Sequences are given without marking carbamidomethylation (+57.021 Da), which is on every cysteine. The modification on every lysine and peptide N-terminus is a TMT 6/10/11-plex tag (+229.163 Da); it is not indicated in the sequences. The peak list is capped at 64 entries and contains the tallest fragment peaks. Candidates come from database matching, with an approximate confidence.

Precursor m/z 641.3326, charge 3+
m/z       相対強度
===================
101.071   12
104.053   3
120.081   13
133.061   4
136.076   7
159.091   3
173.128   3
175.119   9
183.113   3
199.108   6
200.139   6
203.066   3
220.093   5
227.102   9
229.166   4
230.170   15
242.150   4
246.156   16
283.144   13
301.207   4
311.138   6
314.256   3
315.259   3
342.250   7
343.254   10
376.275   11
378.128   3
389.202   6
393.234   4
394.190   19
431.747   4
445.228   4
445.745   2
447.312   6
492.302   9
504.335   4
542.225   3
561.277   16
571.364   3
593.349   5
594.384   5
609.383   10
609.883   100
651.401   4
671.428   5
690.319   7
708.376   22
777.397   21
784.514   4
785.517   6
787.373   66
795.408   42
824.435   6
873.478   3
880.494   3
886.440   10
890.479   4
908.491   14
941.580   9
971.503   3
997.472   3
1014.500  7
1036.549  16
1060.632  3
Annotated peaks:
175.12 → y(1) +R
246.16 → y(2) +A
561.28 → y(4) +WE
690.32 → y(5) +E
787.37 → y(6) +P
394.19 → y(6)^2
886.44 → y(7) +V
1014.50 → y(8) +Q
393.23 → b(1) +Y
492.30 → b(2) +V
593.35 → b(3) +T
708.38 → b(4) +D
795.41 → b(5) +S
908.49 → b(6) +I
1036.55 → b(7) +Q
997.47 → y(8)-17
777.40 → b(5)-18
890.48 → b(6)-18
880.49 → a(6)
199.11 → internal PE-28
203.07 → internal DS
227.10 → internal PE
242.15 → internal IQ
542.23 → internal PEWE
101.07 → immonium Q
136.08 → immonium Y
159.09 → immonium W
230.17 → intact tag
Suggested sequence: YVTDSIQVPEWEAR - 99%
Chemical formula: C84[13C]4H133N20[15N]O27
Intensity explained: 55%
Bond coverage: 12 of 13
Protein's organism: Oceanidesulfovibrio marinus
Neutral mass: 1920.976 Da
Order taken from the database: W11-E12

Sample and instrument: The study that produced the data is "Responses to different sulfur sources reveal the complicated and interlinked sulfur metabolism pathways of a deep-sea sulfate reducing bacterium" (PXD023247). Sample source (organism): Oceanidesulfovibrio marinus. The sample: run type: fraction series; strain: CS1; material: cells. Peptides were produced with trypsin as the protease. MS2 spectra: HCD, acquired on Q Exactive Plus.